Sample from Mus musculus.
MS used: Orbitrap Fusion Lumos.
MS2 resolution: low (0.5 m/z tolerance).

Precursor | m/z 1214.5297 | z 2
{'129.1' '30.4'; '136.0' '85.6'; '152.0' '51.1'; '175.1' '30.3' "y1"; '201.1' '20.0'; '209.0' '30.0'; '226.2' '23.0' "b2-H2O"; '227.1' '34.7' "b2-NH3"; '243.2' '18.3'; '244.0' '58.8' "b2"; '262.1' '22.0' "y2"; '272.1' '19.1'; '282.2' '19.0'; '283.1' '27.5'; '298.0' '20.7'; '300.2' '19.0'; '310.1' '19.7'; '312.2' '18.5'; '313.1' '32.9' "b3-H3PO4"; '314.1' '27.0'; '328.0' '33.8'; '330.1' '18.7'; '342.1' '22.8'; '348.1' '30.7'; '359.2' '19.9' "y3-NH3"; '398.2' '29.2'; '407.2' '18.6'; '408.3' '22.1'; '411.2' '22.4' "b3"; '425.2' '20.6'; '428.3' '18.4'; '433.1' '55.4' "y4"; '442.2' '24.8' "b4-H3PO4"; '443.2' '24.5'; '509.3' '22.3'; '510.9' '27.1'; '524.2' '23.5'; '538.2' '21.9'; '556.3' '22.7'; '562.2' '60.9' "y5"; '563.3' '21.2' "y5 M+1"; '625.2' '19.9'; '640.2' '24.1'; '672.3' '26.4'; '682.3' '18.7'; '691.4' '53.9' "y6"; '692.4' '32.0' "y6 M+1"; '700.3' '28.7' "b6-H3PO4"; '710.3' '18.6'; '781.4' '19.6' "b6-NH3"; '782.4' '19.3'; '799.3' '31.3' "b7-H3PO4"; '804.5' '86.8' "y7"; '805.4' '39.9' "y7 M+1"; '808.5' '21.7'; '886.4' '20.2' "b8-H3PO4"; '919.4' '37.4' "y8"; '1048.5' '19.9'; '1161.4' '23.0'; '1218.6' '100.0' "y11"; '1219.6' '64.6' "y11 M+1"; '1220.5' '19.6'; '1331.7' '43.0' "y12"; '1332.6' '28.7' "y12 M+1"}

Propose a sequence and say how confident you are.
KDS(ph)EEEVSLLGNQDIEEGNSR
Confidence: 85%
Other contenders: KDSEEEVS(ph)LLGNQDIEEGNSR (confidence 10%)
Same sequence; the site is what is uncertain.

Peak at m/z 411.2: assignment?
Assignment for m/z 411.2: b3, i.e. the first 3 residues (KDS), charge 1+.